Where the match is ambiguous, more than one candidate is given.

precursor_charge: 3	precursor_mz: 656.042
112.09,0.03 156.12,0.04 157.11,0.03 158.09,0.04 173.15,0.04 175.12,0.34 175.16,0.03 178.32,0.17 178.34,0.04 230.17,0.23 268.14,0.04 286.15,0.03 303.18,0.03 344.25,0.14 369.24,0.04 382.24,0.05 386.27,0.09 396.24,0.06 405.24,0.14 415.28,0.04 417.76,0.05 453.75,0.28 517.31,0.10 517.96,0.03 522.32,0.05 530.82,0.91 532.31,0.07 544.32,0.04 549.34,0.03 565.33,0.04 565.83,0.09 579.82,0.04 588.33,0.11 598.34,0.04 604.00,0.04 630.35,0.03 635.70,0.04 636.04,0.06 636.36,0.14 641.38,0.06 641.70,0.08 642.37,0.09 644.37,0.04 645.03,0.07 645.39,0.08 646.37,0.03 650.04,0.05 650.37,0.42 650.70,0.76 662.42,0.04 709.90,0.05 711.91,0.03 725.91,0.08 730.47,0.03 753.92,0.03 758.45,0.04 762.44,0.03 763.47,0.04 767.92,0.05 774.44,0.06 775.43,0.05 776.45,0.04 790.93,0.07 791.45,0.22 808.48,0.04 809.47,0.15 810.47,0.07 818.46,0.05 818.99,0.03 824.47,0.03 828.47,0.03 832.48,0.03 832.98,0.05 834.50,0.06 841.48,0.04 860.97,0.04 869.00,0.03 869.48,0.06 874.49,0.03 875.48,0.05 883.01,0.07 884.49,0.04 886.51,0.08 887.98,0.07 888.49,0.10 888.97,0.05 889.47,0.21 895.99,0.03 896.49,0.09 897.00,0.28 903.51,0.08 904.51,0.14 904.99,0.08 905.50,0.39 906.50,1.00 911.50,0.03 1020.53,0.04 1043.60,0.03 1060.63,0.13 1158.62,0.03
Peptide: [TMT6plex]-RYLEN[Deamidated]GK[TMT6plex]ETLQR (prob. 99%)
Chemical formula: C80[13C]8H146N22[15N]2O26
Theoretical neutral mass: 1965.1049 Da
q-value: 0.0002
Neutral mass: 1965.104 Da
Identified fragments: 906.50 is b5, 530.82 is y7^2, 650.70 is p-17^3 iso1, 650.37 is p-17^3, 175.12 is y1, 453.75 is b5^2, 230.17 is cleaved tag, 889.47 is b5-17, 1060.63 is y7, 588.33 is y8^2, 517.31 is y4, 888.49 is b5-18, 386.27 is b1, 645.39 is b3-17, 887.98 is b11-17^2, 532.31 is b2-17, 790.93 is y11^2, 396.24 is b4^2, 774.44 is b4-17, 832.98 is b10^2 iso1, 650.04 is p-18^3, 579.82 is y8-17^2, 662.42 is b3, 158.09 is y1-17, 415.28 is int GK[TMT6plex], 1043.60 is y7-17, 549.34 is b2, 832.48 is b10^2, 112.09 is imm(R-17), 286.15 is y2-17, 303.18 is y2, 157.11 is y1-18

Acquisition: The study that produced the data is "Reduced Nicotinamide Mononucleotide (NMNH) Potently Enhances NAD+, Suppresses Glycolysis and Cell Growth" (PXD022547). Biological source: Homo sapiens. The peptides result from digestion with trypsin. Acquisition details: instrument Orbitrap Fusion Lumos, fragmentation HCD.